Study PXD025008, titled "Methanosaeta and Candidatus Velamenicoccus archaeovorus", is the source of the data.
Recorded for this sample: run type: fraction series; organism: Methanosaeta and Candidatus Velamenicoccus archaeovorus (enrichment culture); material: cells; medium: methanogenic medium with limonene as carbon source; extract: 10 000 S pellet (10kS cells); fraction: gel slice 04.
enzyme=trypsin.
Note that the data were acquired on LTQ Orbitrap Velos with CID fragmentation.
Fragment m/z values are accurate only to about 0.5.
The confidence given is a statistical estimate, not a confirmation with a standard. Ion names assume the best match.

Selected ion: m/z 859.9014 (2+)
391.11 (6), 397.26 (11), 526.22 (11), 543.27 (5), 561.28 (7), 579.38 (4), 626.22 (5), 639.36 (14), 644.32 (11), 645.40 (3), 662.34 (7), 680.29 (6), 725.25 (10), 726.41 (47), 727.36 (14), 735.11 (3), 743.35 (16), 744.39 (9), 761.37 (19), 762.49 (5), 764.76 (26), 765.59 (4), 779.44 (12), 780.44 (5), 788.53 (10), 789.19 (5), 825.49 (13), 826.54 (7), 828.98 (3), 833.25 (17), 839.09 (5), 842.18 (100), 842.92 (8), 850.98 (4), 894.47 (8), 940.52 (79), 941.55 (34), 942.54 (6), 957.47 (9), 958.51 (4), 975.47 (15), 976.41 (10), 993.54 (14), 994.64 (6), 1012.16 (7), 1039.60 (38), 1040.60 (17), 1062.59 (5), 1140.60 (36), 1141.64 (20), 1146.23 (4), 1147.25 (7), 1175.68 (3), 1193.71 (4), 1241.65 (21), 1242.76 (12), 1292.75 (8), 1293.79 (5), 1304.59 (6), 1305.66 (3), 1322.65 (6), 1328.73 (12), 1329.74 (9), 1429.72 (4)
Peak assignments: 391.11 -> b4, 397.26 -> y3, 526.22 -> y4, 561.28 -> b6-H2O, 579.38 -> b6, 639.36 -> y5, 662.34 -> b7-H2O, 680.29 -> b7, 726.41 -> y6, 727.36 -> y6 M+1, 761.37 -> b8-H2O, 762.49 -> b8-H2O M+1, 779.44 -> b8, 780.44 -> b8 M+1, 825.49 -> y7, 826.54 -> y7 M+1, 850.98 -> p-H2O 2+, 894.47 -> b9, 940.52 -> y8, 941.55 -> y8 M+1, 975.47 -> b10-H2O, 976.41 -> b10-H2O M+1, 993.54 -> b10, 994.64 -> b10 M+1, 1039.60 -> y9, 1040.60 -> y9 M+1, 1062.59 -> b11-H2O, 1140.60 -> y10, 1141.64 -> y10 M+1, 1175.68 -> b12-H2O, 1193.71 -> b12, 1241.65 -> y11, 1242.76 -> y11 M+1, 1304.59 -> b13-H2O, 1322.65 -> b13, 1328.73 -> y12, 1329.74 -> y12 M+1, 1429.72 -> y13
Best hit: SSDTSTTVDVSLESYK
Match probability: 0.99
Modifications: none | Formula: C71H115N17O32